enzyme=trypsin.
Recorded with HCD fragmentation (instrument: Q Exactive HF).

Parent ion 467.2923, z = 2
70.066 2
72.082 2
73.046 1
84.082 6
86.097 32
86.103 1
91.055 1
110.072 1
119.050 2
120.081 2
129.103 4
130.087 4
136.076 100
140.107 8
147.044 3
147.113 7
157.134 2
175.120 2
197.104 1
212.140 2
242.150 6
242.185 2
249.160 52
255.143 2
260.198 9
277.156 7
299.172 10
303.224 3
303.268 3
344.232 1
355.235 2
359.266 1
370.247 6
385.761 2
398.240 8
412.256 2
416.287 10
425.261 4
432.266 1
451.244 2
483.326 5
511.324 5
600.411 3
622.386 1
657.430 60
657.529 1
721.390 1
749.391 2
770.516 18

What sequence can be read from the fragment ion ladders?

Precursor m/z 467.2923, charge 2+, neutral mass 932.570 Da.

The y-ion series, read from the C-terminus, with a start of 19.018 (water plus a proton):
y1 147.113: +128.095 = K
y2 260.198: +113.085 = L/I
y3 359.266: +99.068 = V
y4 416.287: +57.021 = G
y ion 600.411: +184.124 = a gap that fits A + L/I (order open)
y ion 657.430: +57.019 = G
y ion 770.516: +113.086 = L/I
Beyond the last y ion, up to the whole peptide (MH+): 163.06 = Y

Partial sequence: YLG<184.124>GVLK. L is written for L/I.

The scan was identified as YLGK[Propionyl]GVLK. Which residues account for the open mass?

- K[Propionyl]: calculated 184.121, observed 184.124
Calculated mass 932.570 Da; observed 932.570 Da.

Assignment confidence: 90%
Marked peaks: 136.076 imm(Y); 657.430 y(6); 249.160 a(2); 86.097 imm(L/I); 770.516 y(7); 299.172 int. GK[Propionyl]G; 416.287 y(4); 260.198 y(2); 398.240 int. GK[Propionyl]GV; 147.113 y(1); 277.156 b(2); 242.150 int. GK[Propionyl]; 84.082 imm(K-NH3); 129.103 y(1)-H2O; 130.087 y(1)-NH3; 600.411 y(5); 385.761 y(7)^2; 412.256 int. LGK[Propionyl]G; 72.082 imm(V); 242.185 y(2)-H2O; 355.235 int. LGK[Propionyl]; 359.266 y(3)